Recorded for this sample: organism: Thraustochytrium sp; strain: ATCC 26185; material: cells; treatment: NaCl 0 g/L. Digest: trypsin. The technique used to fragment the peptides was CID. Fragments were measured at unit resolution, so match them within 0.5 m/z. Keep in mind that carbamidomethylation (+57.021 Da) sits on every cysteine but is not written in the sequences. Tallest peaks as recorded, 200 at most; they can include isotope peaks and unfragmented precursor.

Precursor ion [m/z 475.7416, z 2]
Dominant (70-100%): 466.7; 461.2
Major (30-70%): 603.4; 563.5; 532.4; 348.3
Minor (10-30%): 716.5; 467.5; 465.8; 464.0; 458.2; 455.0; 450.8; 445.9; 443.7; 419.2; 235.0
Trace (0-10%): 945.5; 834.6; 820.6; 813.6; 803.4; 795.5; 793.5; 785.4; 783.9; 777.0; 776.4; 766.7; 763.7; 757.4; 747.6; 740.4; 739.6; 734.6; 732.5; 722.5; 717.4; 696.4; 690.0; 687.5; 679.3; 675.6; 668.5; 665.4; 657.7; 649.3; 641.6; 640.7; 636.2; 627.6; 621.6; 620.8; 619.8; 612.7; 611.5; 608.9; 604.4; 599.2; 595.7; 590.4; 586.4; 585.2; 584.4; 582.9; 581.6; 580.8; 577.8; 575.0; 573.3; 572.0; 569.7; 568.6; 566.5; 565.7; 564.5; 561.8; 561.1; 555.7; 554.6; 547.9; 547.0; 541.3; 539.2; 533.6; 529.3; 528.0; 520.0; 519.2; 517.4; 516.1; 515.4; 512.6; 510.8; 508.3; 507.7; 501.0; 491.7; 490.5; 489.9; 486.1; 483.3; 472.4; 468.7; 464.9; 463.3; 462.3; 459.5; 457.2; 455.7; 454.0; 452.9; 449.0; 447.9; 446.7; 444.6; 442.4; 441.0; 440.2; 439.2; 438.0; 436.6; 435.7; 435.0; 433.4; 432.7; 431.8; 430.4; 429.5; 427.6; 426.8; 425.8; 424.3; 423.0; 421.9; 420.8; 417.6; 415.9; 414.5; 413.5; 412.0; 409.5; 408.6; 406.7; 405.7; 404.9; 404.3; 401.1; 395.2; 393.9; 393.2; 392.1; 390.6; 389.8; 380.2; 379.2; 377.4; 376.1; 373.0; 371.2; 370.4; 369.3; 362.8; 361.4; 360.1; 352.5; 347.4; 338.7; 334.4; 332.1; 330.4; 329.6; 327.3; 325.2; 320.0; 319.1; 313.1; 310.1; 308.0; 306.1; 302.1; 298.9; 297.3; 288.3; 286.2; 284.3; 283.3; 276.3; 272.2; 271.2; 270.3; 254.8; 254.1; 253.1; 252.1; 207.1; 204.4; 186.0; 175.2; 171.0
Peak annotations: 175.2: y1, 207.1: a2, 235.0: b2, 276.3: y2, 347.4: y3, 348.3: b3, 401.1: b4-H2O, 404.3: y4, 419.2: b4, 461.2: y5, 466.7: prec-H2O++, 529.3: b6-H2O, 532.4: y6, 603.4: y7, 716.5: y8, 717.4: y8 isotope
Peptide call: M(+15.99)SLAAGGATR [99%]
PTMs: oxidation on M1
Calculated mass: 949.4651 Da
Precursor mass error: +3.7 ppm
Matched intensity: 42%
Bond coverage: 8 of 9
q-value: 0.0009